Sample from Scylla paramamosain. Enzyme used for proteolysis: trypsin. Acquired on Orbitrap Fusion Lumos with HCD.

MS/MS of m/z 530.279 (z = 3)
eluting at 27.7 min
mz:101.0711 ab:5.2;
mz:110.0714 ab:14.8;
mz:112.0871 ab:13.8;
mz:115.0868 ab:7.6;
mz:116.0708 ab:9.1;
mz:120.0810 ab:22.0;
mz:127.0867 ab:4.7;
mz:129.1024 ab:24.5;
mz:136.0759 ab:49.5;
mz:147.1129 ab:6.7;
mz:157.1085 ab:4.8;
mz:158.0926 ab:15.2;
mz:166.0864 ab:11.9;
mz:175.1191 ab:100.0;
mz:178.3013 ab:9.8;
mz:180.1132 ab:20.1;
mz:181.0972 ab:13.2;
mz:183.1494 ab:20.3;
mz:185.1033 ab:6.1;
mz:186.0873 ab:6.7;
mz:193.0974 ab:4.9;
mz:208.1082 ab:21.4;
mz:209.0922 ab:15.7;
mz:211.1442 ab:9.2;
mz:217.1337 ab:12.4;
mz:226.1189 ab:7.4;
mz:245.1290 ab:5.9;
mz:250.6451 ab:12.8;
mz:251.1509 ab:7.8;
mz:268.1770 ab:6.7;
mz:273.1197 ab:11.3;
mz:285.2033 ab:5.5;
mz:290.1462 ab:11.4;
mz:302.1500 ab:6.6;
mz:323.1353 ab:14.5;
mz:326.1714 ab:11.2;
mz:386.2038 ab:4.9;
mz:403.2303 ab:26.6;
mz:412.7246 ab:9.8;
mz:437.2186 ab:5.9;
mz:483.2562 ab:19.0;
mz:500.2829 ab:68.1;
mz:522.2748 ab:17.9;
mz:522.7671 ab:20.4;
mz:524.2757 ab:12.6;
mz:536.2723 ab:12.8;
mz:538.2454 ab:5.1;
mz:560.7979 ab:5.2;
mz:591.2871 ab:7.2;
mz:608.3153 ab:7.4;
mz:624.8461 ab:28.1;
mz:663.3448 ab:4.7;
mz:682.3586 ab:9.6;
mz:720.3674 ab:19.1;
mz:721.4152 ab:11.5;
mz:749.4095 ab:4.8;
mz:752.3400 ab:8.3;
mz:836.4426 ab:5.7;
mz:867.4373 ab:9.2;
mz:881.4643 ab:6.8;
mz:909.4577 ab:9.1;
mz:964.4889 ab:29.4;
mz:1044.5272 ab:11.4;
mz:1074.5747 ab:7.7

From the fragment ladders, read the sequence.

Precursor record: m/z 530.279 | charge 3+ | neutral mass 1587.815 Da.

From the C-terminus, the y series, with water plus one proton (19.018) as its origin:
y1 175.1191: +156.1013 = R
y2 290.1462: +115.0271 = D
y3 403.2303: +113.0841 = L/I
y4 500.2829: +97.0526 = P
y5 663.3448: +163.0619 = Y
y6 720.3674: +57.0226 = G
y7 867.4373: +147.0699 = F
y8 964.4889: +97.0516 = P
Going from the last y ion to the whole peptide (MH+): 624.33 = an unassigned stretch

These singly charged ions give only part of the sequence: [624.33 Da]PFGYPLDR. L is written for L/I.

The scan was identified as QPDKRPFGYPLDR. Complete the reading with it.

QPDKR weighs 624.334, for the gap of 624.33.
Total: 1587.816 Da calculated, 1587.815 Da from the precursor.

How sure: very strong, 99%
Marked peaks:
101.0711,a1
112.0871,imm. R-NH3
120.0810,imm. F
136.0759,imm. Y
157.1085,y1-H2O
158.0926,y1-NH3
175.1191,y1
183.1494,int(PL-CO)
208.1082,b2-H2O
209.0922,b2-NH3
211.1442,int(PL)
217.1337,int(PF-CO)
226.1189,b2
245.1290,int(PF)
250.6451,y4 2+
273.1197,y2-NH3
285.2033,int(KR)
290.1462,y2
302.1500,int(PFG)
323.1353,b3-H2O
326.1714,int(PLD)
386.2038,y3-NH3
403.2303,y3
483.2562,y4-NH3
500.2829,y4
524.2757,precursor-H2O 3+
536.2723,b9-H2O 2+
560.7979,y9 2+
608.3153,b5-NH3
624.8461,y10 2+
663.3448,y5
682.3586,y11 2+
720.3674,y6
867.4373,y7
909.4577,b8-NH3
964.4889,y8